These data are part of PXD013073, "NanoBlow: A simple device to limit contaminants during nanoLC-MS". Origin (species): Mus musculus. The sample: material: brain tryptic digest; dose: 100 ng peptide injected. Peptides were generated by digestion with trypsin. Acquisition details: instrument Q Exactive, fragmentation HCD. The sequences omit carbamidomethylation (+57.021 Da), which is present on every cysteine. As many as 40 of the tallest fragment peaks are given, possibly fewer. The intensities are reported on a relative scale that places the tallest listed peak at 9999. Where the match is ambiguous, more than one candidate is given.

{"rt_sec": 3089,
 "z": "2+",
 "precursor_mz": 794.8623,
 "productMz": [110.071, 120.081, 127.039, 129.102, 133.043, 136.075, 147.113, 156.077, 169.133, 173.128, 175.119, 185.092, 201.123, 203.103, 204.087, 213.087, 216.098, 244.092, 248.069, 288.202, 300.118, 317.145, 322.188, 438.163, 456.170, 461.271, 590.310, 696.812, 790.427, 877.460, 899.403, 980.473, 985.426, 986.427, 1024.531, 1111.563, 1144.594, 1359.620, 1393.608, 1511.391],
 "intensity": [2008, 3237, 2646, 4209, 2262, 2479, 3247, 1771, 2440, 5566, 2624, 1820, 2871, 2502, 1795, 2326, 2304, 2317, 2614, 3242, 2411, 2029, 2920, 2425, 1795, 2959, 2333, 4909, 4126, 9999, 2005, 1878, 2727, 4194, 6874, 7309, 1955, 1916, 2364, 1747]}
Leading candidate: ETSCSFSSLENTVK [99%]
Mods: only the fixed ones
Calculated monoisotopic mass: 1587.7087 Da
Mass error: +0.9 ppm
Explained intensity: 44%
Residues the ladder does not order: E1-C4, S8-L9, N11-V13
Assigned peaks: y1 147.113, y4 461.271, y5 590.310, y7 790.427, y8 877.460, y9 1024.531, y10 1111.563, y1-H2O 129.102, b2-H2O 213.087, b3-H2O 300.118, a2 203.103, F immonium 120.081, C(cam) immonium 133.043